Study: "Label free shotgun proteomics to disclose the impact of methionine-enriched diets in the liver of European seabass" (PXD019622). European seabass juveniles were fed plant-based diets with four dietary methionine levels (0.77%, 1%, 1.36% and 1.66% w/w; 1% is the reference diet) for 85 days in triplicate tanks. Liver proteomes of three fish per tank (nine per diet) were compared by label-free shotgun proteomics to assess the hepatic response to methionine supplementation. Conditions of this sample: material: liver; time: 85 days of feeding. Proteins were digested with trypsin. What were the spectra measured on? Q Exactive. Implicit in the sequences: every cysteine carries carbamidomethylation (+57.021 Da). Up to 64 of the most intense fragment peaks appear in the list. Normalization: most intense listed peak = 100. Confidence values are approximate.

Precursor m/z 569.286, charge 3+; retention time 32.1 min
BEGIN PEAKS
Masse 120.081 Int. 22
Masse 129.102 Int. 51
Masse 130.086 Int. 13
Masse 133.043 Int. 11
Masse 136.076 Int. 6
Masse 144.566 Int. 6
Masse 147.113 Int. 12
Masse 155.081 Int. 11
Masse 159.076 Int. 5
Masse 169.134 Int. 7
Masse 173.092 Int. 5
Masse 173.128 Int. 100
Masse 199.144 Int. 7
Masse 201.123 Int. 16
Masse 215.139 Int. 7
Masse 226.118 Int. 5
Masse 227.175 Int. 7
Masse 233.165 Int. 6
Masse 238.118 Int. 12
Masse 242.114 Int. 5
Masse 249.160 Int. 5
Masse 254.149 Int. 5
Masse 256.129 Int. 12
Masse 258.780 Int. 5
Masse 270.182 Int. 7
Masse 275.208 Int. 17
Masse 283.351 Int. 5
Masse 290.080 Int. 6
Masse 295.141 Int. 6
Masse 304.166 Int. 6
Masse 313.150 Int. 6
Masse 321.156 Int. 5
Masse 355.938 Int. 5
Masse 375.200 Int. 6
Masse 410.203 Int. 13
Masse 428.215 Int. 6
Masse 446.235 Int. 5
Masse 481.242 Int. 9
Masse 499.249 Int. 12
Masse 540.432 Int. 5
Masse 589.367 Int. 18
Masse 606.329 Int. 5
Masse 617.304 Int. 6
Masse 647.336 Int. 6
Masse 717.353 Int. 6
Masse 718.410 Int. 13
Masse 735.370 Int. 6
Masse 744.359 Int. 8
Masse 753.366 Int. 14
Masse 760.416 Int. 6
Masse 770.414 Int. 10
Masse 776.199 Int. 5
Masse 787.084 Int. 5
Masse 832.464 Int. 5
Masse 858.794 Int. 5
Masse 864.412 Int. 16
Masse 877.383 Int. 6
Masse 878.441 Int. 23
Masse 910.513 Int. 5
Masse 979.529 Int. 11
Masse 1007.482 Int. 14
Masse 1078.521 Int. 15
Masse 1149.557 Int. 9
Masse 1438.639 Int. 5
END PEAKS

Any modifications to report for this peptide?
Modifications to report: none.

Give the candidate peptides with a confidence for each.
SLPGTTAAECESNLKK
Conf.: confident

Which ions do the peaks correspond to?
129.102	y(1)-H2O
130.086	y(1)-NH3
133.043	C(cam) immonium
147.113	y(1)
155.081	internal-PG
159.076	internal-GT
173.092	internal-TA
173.128	a(2)
201.123	b(2)
238.118	internal-PGT-H2O
256.129	internal-PGT
270.182	a(3)
275.208	y(2)
290.080	internal-EC
428.215	internal-PGTTA
499.249	internal-PGTTAA
589.367	y(5)
718.410	y(6)
744.359	y(14)-H2O++
753.366	y(14)++
878.441	y(7)
1007.482	y(8)
1078.521	y(9)
1149.557	y(10)
Further peaks fit a co-eluting peptide: GVFAIQEDKK, 2+, precursor 567.81. Ions: b(3) 304.166, b(4) 375.200, y(5) 647.336, y(6) 760.416